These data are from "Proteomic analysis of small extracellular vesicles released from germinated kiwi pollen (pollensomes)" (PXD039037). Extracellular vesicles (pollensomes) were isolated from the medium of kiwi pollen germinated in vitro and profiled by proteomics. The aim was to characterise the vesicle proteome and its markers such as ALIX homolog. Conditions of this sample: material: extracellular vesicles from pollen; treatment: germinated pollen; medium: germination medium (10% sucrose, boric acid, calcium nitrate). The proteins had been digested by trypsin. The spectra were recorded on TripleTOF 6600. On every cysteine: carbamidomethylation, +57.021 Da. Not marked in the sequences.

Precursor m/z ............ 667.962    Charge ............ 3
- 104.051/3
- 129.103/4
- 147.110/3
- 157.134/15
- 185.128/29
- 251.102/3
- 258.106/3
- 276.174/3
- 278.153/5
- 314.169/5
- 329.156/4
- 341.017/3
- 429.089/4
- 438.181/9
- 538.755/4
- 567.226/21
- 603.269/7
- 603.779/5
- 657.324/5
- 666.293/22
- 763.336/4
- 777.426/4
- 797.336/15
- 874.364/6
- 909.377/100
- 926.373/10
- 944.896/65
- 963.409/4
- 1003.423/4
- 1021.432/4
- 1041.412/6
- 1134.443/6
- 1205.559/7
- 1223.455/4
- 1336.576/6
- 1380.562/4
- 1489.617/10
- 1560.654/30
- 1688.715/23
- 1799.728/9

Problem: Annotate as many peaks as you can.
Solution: 104.051 immonium M, 129.103 y1-H2O+, 147.110 y1+, 157.134 a2+, 185.128 b2+, 258.106 internal-EQ, 278.153 y2+, 314.169 b3+, 438.181 y3+, 538.755 b9++, 567.226 y4+, 603.269 b10++, 666.293 y5+, 797.336 y6+, 909.377 y14++, 926.373 y7+, 944.896 y15++, 1041.412 y8+, 1205.559 b10+, 1336.576 b11+, 1489.617 y11+, 1560.654 y12+, 1688.715 y13+, 1799.728 y14-H2O+

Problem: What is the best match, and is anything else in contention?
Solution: LAEQAERYDEMVECMK, probability 99%